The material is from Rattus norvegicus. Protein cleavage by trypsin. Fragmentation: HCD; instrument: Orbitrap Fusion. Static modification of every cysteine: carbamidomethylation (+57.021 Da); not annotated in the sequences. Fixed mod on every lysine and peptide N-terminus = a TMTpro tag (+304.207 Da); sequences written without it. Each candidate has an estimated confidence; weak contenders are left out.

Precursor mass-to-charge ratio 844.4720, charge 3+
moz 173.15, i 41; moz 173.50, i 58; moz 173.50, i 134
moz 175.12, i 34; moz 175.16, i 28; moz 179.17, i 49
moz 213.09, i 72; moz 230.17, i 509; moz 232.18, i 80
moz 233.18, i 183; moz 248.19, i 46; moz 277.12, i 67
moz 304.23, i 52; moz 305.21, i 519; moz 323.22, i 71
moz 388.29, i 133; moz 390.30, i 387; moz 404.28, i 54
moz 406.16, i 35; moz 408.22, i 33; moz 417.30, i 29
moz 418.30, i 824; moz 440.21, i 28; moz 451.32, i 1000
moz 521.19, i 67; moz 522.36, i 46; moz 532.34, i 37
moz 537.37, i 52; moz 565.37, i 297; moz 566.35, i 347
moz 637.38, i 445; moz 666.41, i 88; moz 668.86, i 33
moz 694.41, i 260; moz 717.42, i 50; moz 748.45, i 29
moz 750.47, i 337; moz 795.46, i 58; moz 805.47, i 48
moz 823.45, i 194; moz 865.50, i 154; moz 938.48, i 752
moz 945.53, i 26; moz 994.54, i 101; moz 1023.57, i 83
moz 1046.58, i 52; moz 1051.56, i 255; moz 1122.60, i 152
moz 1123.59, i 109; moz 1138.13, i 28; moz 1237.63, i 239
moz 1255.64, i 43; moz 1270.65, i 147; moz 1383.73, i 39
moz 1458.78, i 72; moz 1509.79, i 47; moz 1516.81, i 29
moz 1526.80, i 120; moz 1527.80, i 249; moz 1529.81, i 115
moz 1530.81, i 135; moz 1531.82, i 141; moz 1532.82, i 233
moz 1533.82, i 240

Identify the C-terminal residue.
Lysine, K.

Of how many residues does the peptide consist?
The peptide is 18 residues long.

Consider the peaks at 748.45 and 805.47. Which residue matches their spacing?
The gap comes to 57.02. The residue that fits is glycine (G), residue mass 57.02.

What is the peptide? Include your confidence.
- VQANLDTPDINIQGPEAK: confident, 99%

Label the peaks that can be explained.
451.32 is y1 +K; 522.36 is y2 +A; 748.45 is y4 +PE; 805.47 is y5 +G; 404.28 is b1 +V; 532.34 is b2 +Q; 717.42 is b4 +AN; 945.53 is b6 +LD; 1046.58 is b7 +T; 305.21 is tag ion

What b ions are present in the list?
b1, b2, b4, b6 and b7.

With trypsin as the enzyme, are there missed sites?
No site was missed.

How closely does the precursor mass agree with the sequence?
theoretical_mz=844.4702; error=+2.1 ppm.